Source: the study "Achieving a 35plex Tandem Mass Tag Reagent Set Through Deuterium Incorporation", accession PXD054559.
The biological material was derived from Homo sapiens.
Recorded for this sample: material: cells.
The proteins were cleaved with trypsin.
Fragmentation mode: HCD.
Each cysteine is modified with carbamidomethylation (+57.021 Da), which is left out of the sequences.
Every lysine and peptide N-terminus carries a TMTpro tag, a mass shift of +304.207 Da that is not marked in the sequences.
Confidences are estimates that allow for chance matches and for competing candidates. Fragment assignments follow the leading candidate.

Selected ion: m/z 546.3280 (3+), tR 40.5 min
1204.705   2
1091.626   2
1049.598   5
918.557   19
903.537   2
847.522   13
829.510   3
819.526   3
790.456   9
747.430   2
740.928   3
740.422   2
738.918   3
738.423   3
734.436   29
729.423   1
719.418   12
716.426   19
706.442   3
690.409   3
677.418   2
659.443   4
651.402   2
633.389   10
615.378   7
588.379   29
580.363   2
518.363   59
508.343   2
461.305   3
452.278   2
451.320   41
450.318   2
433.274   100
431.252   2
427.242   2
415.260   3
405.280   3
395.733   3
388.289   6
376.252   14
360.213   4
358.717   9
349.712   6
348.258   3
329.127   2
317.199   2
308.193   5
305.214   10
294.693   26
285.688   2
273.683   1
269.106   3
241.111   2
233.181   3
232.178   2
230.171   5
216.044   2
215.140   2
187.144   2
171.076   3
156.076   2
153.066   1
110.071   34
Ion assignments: y1 +K (451.32), y2 +H (588.38), y2^2 (294.69), y3 +M (719.42), y3^2 (360.21), y4 +A (790.46), y4^2 (395.73), y5 +L (903.54), y5^2 (452.28), y7 +ST (1091.63), y8 +I (1204.71), b1 +Q (433.27), b3 +IS (633.39), b4 +T (734.44), b5 +L (847.52), b6 +A (918.56), b7 +M (1049.60), b3-H2O (615.38), b4-H2O (716.43), b5-H2O (829.51), a1 (405.28), a2 (518.36), a4 (706.44), a5 (819.53), internal TL-CO (187.14), internal TL (215.14), internal MH-CO (241.11), internal MH (269.11), imm H (110.07), intact tag (305.21)
Peptide: QISTLAMHK [almost certain]
PTMs: only the fixed ones | Molecular formula: C60[13C]14H127N15[15N]4O19S | Calculated mass: 1635.9627 Da | Bonds covered: 8 of 8 | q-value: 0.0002 | Source protein: Zinc finger protein 143 (ZNF143, P52747) | Location: 428-436 | Taxon: Homo sapiens | Measured neutral mass: 1635.962 Da | Order taken from the database: none